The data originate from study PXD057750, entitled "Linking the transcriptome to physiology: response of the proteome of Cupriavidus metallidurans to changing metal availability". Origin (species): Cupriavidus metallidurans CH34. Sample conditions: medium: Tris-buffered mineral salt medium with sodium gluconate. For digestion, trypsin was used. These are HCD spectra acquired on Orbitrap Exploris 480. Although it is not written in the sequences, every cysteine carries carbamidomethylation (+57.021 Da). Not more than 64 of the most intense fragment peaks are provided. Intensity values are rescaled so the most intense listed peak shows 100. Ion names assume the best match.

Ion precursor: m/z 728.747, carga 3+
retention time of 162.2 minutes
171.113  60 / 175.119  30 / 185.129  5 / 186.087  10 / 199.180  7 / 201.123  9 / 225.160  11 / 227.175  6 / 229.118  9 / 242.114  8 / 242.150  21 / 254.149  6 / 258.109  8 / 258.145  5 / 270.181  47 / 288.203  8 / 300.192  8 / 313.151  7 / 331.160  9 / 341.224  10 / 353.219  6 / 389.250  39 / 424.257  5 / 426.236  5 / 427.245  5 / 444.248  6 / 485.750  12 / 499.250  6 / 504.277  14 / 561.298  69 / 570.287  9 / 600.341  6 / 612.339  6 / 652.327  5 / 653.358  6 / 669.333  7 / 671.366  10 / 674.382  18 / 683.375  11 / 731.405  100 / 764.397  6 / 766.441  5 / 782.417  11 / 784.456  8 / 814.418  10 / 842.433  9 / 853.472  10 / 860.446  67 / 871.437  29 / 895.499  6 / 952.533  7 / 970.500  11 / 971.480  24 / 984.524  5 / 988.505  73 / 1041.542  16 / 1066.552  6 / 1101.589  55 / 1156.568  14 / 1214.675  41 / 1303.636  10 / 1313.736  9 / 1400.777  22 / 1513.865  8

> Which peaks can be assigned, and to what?
731.405 y7+; 988.505 y9+; 561.298 y5+; 860.446 y8+; 171.113 b2+; 1101.589 y10+; 270.181 b3+; 1214.675 y11+; 389.250 y3+; 175.119 y1+; 971.480 y9-NH3+; 1400.777 y13+; 242.150 int(LQ); 674.382 y6+; 504.277 y4+; 485.750 y9-H2O++; 970.500 y9-H2O+; 853.472 b10-H2O+; 671.366 b8+; 1313.736 y12+; 842.433 y8-H2O+; 331.160 int(ASTA); 201.123 int(LS); 288.203 y2+; 258.109 int(QE); 300.192 int(LSV); 1513.865 y14+; 784.456 b9+; 199.180 int(LL-CO); 653.358 b8-H2O+; 227.175 int(LL); 600.341 b7+; 766.441 b9-H2O+; 258.145 int(VAS); 185.129 int(AL)

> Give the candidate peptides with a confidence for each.
1. GIVASTAALSVLLQEGIGDTIR [firm]
Probably mixed in: GAGPALSDLIAGQVDLMFDGLGSSSQHIR [z=4] - 186.087 b3+; 814.418 y7+; 871.437 y8+; 984.524 y9+; 1041.542 y10+; 1156.568 y11+; 1303.636 y12+